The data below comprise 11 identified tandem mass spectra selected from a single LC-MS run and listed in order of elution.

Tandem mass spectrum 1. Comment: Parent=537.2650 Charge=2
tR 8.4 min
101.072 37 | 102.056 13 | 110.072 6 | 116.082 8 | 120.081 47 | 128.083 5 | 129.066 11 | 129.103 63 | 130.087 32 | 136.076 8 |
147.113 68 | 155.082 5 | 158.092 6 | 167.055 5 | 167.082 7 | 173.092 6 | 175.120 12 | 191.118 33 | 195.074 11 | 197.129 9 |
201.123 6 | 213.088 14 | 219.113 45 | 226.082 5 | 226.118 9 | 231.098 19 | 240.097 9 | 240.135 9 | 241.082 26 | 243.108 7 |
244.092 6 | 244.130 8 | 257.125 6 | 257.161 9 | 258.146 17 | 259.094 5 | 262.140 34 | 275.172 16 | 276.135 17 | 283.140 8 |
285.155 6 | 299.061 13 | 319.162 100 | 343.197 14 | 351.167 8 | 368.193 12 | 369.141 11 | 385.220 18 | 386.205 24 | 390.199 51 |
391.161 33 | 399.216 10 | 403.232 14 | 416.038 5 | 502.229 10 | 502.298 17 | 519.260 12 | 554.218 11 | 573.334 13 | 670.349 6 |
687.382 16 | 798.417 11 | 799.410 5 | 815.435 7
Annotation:
mz,ion
147.113,y1
275.172,y2
403.232,y3
502.298,y4
573.334,y5
687.382,y6
815.435,y7
259.094,b2
129.103,y1-18
130.087,y1-17
257.161,y2-18
258.146,y2-17
385.220,y3-18
386.205,y3-17
670.349,y6-17
798.417,y7-17
241.082,b2-18
369.141,b3-18
554.218,b5-18
102.056,a1
231.098,a2
285.155,int. NAV
101.072,immonium Q
Proposed peptide: EEQNAVQQK
Estimated confidence: very high
Mods: none

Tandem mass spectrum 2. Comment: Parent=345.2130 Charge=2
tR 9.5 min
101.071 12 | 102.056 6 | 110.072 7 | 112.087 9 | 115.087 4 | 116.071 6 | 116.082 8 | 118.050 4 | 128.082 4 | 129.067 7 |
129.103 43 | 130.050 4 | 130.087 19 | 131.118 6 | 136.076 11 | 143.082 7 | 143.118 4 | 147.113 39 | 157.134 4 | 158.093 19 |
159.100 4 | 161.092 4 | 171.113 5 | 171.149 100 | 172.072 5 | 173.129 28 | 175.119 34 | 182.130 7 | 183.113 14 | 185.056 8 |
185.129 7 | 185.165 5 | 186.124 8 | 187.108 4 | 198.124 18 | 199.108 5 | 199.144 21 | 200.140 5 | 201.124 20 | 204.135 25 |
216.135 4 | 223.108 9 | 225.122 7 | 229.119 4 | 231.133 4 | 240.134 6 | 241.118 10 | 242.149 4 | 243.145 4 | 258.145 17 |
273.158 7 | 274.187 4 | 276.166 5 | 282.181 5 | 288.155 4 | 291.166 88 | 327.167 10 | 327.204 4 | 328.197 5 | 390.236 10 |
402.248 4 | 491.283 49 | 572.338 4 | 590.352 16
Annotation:
mz,ion
147.113,y1
204.135,y2
291.166,y3
390.236,y4
491.283,y5
590.352,y6
199.144,b2
129.103,y1-18
130.087,y1-17
186.124,y2-18
187.108,y2-17
273.158,y3-18
572.338,y6-18
282.181,b3-18
171.149,a2
173.129,int. VT-28
183.113,int. VT-18
201.124,int. VT
288.155,int. TVS
Proposed peptide: VVTVSGK
Estimated confidence: very high
Mods: none

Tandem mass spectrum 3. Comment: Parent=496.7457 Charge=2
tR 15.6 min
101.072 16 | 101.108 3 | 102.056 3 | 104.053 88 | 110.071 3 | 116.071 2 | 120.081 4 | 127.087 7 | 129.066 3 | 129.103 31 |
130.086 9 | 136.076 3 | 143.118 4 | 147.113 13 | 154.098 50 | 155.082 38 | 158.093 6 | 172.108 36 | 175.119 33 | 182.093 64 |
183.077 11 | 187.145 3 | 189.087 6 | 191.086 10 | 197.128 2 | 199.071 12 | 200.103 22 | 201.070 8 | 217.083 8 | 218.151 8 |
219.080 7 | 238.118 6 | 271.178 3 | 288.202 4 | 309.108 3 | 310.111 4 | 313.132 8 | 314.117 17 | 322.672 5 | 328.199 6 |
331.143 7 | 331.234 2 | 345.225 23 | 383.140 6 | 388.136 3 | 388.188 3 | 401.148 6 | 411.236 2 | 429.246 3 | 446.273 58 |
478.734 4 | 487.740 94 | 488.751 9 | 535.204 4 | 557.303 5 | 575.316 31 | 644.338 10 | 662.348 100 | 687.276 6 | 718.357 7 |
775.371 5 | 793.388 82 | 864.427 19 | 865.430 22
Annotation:
mz,ion
175.119,y1
288.202,y2
345.225,y3
446.273,y4
575.316,y5
662.348,y6
793.388,y7
864.427,y8
200.103,b2
331.143,b3
158.093,y1-17
271.178,y2-17
328.199,y3-17
429.246,y4-17
557.303,y5-18
644.338,y6-18
322.672,y6-18^2
775.371,y7-18
388.188,y7-18^2
182.093,b2-18
183.077,b2-17
313.132,b3-18
314.117,b3-17
401.148,b4-17
687.276,b7-18
101.072,a1
172.108,a2
487.740,precursor-18^2
189.087,int. SE-28
191.086,int. MS-28
199.071,int. SE-18
201.070,int. MS-18
217.083,int. SE
219.080,int. MS
102.056,immonium E
104.053,immonium M
Proposed peptide: QAMSETGIR
Estimated confidence: very high
Mods: none

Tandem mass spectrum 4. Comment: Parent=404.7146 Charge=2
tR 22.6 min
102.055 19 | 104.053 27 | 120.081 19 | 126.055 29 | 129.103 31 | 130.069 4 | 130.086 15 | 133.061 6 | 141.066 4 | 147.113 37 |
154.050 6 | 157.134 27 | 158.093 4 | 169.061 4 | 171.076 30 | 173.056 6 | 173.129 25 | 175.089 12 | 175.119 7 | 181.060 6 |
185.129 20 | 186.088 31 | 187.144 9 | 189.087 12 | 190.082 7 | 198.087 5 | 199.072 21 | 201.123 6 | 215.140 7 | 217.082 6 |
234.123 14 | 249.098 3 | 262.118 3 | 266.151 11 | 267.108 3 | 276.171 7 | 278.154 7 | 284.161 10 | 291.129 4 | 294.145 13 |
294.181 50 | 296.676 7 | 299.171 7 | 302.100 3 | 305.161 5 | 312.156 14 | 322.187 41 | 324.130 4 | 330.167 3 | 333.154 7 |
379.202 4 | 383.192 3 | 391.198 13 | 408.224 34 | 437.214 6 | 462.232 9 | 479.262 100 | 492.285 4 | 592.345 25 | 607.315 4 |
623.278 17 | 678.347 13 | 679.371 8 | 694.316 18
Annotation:
mz,ion
147.113,y1
294.181,y2
408.224,y3
479.262,y4
592.345,y5
296.676,y5^2
679.371,y6
217.082,b2
330.167,b3
129.103,y1-18
130.086,y1-17
276.171,y2-18
391.198,y3-17
462.232,y4-17
199.072,b2-18
312.156,b3-18
383.192,b4-18
102.055,a1
189.087,a2
157.134,int. IA-28
158.093,int. AN-28
173.129,int. SI-28
185.129,int. IA
186.088,int. AN
201.123,int. SI
234.123,int. NF-28
262.118,int. NF
299.171,int. IAN
333.154,int. ANF
120.081,immonium F
Proposed peptide: ESIANFK
Estimated confidence: very high
Mods: none

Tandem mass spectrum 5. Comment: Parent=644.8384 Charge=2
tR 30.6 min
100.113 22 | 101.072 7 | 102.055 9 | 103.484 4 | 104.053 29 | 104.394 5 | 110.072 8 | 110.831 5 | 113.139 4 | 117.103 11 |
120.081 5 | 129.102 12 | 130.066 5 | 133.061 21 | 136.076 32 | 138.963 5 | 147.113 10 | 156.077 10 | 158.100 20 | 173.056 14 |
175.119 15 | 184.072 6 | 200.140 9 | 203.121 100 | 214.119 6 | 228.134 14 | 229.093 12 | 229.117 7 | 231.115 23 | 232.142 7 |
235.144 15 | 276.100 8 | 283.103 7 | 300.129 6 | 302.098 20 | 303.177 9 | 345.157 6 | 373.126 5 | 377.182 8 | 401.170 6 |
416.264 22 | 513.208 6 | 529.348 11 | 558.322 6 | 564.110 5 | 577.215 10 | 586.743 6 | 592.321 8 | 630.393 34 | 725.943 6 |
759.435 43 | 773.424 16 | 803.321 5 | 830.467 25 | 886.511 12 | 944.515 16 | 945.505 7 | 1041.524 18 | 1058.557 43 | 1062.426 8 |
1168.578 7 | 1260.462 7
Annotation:
mz,ion
175.119,y1
303.177,y2
416.264,y3
529.348,y4
630.393,y5
759.435,y6
830.467,y7
944.515,y8
1058.557,y9
231.115,b2
345.157,b3
1041.524,y9-17
513.208,b5-17
203.121,a2
214.119,int. VN
229.093,int. NN
300.129,int. NNA
101.072,immonium Q
102.055,immonium E
104.053,immonium M
Proposed peptide: MVNNAETILQR
Estimated confidence: very high
Mods: none

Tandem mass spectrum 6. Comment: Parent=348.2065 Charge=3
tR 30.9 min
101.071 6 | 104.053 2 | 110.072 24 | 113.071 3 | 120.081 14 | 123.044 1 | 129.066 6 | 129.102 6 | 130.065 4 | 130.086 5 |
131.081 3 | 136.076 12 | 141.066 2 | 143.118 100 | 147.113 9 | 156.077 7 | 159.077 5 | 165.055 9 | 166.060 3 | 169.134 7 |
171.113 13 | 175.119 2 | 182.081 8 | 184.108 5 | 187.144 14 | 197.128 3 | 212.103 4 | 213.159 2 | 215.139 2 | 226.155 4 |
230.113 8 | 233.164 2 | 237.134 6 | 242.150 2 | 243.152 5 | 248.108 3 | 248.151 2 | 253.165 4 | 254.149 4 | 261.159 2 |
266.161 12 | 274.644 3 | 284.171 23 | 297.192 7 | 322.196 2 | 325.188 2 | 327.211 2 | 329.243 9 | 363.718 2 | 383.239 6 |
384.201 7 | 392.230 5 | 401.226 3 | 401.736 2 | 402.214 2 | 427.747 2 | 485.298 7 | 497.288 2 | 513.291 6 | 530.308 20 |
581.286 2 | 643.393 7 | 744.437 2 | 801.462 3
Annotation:
mz,ion
147.113,y1
284.171,y2
383.239,y3
530.308,y4
643.393,y5
744.437,y6
801.462,y7
171.113,b2
242.150,b3
129.102,y1-18
130.086,y1-17
266.161,y2-18
363.718,y6-18^2
392.230,y7-18^2
427.747,y8-18^2
143.118,a2
101.071,int. AG-28
129.066,int. AG
131.081,int. GT-28
141.066,int. GT-18
159.077,int. GT
187.144,int. TI-28
197.128,int. TI-18
212.103,int. AGT-18
215.139,int. TI
230.113,int. AGT
233.164,int. IF-28
237.134,int. VH
261.159,int. IF
384.201,int. FVH
497.288,int. IFVH
110.072,immonium H
120.081,immonium F
Proposed peptide: GIAGTIFVHK
Estimated confidence: very high
Mods: none

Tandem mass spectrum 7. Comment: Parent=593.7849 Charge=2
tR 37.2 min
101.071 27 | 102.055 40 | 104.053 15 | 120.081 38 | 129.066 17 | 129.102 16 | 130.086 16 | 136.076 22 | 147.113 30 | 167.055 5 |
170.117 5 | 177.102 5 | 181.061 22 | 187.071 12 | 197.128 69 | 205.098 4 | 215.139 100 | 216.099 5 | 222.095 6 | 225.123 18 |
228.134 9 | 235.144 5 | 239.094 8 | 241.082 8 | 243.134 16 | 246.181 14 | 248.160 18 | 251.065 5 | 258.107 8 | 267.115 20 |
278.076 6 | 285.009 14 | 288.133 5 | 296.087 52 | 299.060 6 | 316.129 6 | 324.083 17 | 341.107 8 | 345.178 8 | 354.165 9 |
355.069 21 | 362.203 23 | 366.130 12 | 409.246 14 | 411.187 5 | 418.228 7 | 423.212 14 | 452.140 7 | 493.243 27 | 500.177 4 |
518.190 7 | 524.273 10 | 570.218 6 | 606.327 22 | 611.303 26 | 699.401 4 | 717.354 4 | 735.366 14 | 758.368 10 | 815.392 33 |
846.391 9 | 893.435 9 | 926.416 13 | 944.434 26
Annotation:
mz,ion
147.113,y1
246.181,y2
409.246,y3
524.273,y4
611.303,y5
758.368,y6
815.392,y7
944.434,y8
243.134,b2
129.102,y1-18
130.086,y1-17
926.416,y8-18
225.123,b2-18
354.165,b3-18
411.187,b4-18
102.055,a1
215.139,a2
177.102,int. GF-28
187.071,int. EG
205.098,int. GF
366.130,int. SDY
120.081,immonium F
136.076,immonium Y
Proposed peptide: EIEGFSDYVK
Estimated confidence: very high
Mods: none

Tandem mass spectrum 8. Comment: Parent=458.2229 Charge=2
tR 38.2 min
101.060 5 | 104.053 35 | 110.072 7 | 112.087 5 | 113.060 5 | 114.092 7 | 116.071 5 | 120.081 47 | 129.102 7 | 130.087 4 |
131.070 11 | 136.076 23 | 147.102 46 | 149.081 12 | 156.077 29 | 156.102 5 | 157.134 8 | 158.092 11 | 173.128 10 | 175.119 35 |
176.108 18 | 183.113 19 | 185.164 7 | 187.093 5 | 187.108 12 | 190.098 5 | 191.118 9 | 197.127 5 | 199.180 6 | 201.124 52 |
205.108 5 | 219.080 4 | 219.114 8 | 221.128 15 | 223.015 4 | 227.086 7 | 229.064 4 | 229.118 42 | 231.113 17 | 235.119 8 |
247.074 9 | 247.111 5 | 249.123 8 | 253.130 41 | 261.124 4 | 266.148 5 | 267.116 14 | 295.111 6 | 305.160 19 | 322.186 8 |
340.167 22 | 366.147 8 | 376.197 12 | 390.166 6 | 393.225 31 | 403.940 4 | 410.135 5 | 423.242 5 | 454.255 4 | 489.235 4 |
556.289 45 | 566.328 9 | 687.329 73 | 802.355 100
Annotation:
mz,ion
175.119,y1
322.186,y2
393.225,y3
556.289,y4
687.329,y5
802.355,y6
229.118,b2
158.092,y1-17
305.160,y2-17
376.197,y3-17
201.124,a2
191.118,int. AF-28
219.080,int. DM-28
219.114,int. AF
247.074,int. DM
267.116,int. MY-28
295.111,int. MY
366.147,int. MYA
410.135,int. DMY
104.053,immonium M
112.087,immonium R-17
120.081,immonium F
136.076,immonium Y
Proposed peptide: IDMYAFR
Estimated confidence: very high
Mods: none

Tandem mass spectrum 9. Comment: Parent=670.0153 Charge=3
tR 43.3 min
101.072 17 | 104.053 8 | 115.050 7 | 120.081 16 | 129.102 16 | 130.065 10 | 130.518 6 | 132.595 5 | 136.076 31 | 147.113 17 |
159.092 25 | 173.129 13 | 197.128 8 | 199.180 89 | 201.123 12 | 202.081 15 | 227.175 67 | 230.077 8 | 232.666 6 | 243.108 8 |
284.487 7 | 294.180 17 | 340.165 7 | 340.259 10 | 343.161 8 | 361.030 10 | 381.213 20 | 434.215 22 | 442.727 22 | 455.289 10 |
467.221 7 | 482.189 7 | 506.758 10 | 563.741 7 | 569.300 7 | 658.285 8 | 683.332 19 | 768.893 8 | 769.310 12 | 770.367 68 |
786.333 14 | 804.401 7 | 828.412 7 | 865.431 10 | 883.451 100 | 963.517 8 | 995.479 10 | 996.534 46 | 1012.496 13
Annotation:
mz,ion
147.113,y1
294.180,y2
381.213,y3
683.332,y6
770.367,y7
883.451,y8
996.534,y9
227.175,b2
340.259,b3
455.289,b4
1012.496,b9
129.102,y1-18
865.431,y8-18
995.479,b9-17
199.180,a2
173.129,int. LS-28
201.123,int. LS
202.081,int. NS
230.077,int. DN
243.108,int. NQ
343.161,int. LDN
101.072,immonium Q
120.081,immonium F
Proposed peptide: ILLDNSNNQILSNTSSFK
Estimated confidence: very high
Mods: none

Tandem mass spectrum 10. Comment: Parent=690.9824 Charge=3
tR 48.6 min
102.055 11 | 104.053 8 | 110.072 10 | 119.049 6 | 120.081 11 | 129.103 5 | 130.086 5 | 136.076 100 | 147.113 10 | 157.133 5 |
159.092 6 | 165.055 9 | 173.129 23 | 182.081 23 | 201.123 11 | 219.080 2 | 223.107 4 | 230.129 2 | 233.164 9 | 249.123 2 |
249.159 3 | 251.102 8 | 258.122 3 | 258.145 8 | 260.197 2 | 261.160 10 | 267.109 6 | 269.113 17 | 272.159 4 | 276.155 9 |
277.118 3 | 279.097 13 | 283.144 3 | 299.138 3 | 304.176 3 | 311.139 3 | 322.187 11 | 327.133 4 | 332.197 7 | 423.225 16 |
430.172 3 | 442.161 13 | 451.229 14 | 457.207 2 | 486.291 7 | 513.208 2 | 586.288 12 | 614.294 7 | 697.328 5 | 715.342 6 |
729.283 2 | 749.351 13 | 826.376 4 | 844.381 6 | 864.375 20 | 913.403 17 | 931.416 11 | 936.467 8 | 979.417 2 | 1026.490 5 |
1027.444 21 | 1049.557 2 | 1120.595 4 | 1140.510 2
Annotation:
mz,ion
147.113,y1
276.155,y2
423.225,y3
586.288,y4
749.351,y5
864.375,y6
1027.444,y7
322.187,b3
451.229,b4
614.294,b5
715.342,b6
844.381,b7
931.416,b8
129.103,y1-18
130.086,y1-17
258.145,y2-18
304.176,b3-18
697.328,b6-18
826.376,b7-18
913.403,b8-18
457.207,b8-18^2
1026.490,b9-18
157.133,a2
173.129,int. SL-28
201.123,int. SL
249.123,int. FE-28
251.102,int. YD-28
267.109,int. HE
277.118,int. FE
279.097,int. YD
283.144,int. YF-28
299.138,int. YY-28
311.139,int. YF
327.133,int. YY
430.172,int. HEY
442.161,int. YDY
102.055,immonium E
110.072,immonium H
120.081,immonium F
136.076,immonium Y
Proposed peptide: AIHEYTESLYDYYFEK
Estimated confidence: very high
Mods: none

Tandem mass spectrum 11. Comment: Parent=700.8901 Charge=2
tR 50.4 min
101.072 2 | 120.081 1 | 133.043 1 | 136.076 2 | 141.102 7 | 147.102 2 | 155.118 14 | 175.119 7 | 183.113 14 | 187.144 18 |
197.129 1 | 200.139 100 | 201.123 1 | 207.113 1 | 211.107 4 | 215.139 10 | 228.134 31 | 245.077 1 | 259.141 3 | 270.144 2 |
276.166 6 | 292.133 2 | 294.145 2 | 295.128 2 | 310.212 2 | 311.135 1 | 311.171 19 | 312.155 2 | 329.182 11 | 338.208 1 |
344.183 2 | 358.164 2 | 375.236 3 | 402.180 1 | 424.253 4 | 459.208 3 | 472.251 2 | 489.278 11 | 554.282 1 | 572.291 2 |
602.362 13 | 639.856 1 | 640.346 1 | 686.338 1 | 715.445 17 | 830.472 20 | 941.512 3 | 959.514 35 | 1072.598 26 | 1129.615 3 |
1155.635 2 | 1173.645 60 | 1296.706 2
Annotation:
mz,ion
175.119,y1
276.166,y2
375.236,y3
489.278,y4
602.362,y5
715.445,y6
830.472,y7
959.514,y8
1072.598,y9
1173.645,y10
228.134,b2
329.182,b3
686.338,b6
259.141,y2-17
472.251,y4-17
941.512,y8-18
1155.635,y10-18
211.107,b2-17
311.171,b3-18
312.155,b3-17
424.253,b4-18
554.282,b5-17
200.139,a2
183.113,int. VT-18
187.144,int. IT-28
197.129,int. IT-18
201.123,int. VT
215.139,int. IT
245.077,int. ED
344.183,int. TLE
459.208,int. TLED
Proposed peptide: NITLEDLINVTR
Estimated confidence: very high
Mods: none

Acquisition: For digestion, trypsin was used. Run on Q Exactive HF, fragmented with HCD.